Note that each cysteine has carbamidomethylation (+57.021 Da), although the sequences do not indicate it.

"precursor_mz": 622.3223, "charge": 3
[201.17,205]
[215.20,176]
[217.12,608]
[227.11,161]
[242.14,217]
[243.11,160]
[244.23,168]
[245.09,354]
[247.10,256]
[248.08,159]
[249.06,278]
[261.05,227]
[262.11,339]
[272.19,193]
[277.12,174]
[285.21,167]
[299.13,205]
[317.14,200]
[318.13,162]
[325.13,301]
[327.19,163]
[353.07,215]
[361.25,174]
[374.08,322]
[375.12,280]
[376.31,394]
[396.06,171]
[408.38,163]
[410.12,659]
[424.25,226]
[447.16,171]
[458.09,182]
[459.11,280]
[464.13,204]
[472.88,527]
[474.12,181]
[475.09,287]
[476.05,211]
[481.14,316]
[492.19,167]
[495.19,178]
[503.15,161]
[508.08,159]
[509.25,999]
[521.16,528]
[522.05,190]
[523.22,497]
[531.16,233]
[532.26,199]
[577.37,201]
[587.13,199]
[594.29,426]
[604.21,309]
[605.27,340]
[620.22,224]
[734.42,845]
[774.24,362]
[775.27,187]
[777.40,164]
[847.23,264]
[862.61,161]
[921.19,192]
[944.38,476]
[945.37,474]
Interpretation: MLEAAEEFPINVGFLGK
Chance of being right: 0.99
Chemical formula: C86H133N19O25S | Theoretical neutral mass: 1863.9441 Da | Error: +0.5 ppm | Intensity explained: 36% | Bonds covered: 10 of 16 | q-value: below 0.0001 | Protein: Urease subunit alpha (ureC, P77837) | Protein positions: 183-199 | Organism: Bacillus subtilis | Measured neutral mass: 1863.945 Da
Peak assignments: 317.14 y3+, 464.13 y4+, 521.16 y5+, 620.22 y6+, 734.42 y7+, 847.23 y8+, 424.25 y8++, 944.38 y9+, 472.88 y9++, 245.09 b2+, 374.08 b3+, 774.24 b7+, 921.19 b8+, 299.13 y3-H2O+, 447.16 y4-NH3+, 503.15 y5-H2O+, 227.11 b2-H2O+, 217.12 a2+, 522.05 y5+ isotope, 775.27 b7+ isotope

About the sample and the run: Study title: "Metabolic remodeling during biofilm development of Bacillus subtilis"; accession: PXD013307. The sample was prepared from Bacillus subtilis subsp. subtilis NCIB 3610 = ATCC 6051 = DSM 10. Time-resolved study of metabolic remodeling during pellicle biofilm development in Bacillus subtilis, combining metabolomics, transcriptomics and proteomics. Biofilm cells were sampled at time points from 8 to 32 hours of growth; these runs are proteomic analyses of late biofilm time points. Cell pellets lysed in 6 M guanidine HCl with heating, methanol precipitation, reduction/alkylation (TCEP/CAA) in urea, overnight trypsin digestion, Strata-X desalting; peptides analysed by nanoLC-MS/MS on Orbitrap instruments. Conditions of this sample: strain: NCIB 3610; material: pellicle biofilm cells; time: 28 h. The peptides result from digestion with trypsin. Fragmentation method: HCD. Fragment m/z values are accurate only to about 0.5.